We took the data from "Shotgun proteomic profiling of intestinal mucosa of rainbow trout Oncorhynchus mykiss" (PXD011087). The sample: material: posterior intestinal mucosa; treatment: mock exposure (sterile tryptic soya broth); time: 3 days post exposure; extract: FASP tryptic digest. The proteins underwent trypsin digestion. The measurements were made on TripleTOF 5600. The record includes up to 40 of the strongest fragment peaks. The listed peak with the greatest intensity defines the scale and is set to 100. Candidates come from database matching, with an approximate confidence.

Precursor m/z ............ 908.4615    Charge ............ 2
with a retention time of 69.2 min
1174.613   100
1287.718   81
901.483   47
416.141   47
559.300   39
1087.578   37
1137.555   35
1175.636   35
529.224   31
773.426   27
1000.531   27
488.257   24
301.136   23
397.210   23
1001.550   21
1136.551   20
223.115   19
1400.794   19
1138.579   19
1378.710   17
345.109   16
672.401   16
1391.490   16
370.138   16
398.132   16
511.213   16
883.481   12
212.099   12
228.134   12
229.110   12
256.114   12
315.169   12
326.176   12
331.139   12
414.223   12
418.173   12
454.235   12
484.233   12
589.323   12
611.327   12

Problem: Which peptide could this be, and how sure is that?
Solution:
1. DDGGAILSSVQTIAQNAR (0.99)

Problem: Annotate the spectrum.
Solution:
* 488.257 = y4
* 559.300 = y5
* 773.426 = y7
* 901.483 = y8
* 1087.578 = y10
* 1174.613 = y11
* 1287.718 = y12
* 1400.794 = y13
* 345.109 = b4
* 416.141 = b5
* 529.224 = b6
* 883.481 = y8-18
* 398.132 = b5-18
* 511.213 = b6-18
* 228.134 = internal VQ
* 315.169 = internal SVQ